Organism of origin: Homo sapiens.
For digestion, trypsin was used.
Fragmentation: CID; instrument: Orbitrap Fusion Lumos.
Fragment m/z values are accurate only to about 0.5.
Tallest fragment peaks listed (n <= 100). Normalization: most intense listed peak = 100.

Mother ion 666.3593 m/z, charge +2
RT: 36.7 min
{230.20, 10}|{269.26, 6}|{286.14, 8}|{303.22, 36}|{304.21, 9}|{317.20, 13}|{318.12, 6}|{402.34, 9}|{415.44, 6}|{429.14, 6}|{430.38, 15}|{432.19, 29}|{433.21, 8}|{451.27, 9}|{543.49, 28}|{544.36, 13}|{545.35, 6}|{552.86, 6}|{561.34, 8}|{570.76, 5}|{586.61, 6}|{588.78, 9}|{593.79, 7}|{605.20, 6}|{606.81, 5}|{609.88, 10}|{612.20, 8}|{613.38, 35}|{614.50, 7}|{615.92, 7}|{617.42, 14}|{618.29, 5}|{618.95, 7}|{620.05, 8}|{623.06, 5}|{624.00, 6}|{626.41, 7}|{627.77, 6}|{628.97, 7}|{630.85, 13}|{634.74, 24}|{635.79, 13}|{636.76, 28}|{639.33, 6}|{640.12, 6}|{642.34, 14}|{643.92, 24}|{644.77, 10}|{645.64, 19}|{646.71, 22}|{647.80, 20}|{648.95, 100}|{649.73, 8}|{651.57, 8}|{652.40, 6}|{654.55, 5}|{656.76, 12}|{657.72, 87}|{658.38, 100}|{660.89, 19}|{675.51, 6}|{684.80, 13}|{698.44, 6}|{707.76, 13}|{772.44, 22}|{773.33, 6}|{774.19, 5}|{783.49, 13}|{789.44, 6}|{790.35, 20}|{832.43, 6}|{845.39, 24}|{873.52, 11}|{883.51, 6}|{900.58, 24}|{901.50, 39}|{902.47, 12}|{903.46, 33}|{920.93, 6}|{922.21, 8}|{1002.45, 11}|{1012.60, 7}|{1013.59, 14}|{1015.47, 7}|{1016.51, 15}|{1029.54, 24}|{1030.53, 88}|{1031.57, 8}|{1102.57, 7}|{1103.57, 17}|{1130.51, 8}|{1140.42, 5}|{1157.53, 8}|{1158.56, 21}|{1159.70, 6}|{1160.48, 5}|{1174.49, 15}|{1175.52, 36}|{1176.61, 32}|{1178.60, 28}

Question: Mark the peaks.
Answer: y2-NH3 (286.14), y2 (303.22), b1 (317.20), a2 (402.34), b2 (430.38), y3 (432.19), y3 isotope (433.21), b3 (543.49), b3 isotope (544.36), y4 (561.34), b4-H2O (639.33), precursor-H2O(2+) (657.72), y5 (675.51), y6-NH3 (772.44), y6-NH3 isotope (773.33), y6 (789.44), b6-NH3 (883.51), b6 (900.58), b7-NH3 (1012.60), y8 (1015.47), b7 (1029.54), b8 (1157.53)

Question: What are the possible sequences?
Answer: [+229.1629]-SILNNEEQR - very strong

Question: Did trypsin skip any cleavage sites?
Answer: Missed cleavages: none.

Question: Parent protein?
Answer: E3 ubiquitin-protein ligase TRIM34 (TRIM34, Q9BYJ4), residues 192 to 200.

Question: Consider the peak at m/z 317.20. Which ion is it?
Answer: The peak at m/z 317.20 belongs to b1, i.e. the first residue (S), charge 1+.

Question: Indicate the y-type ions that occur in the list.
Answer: y2, y3, y4, y5, y6 and y8.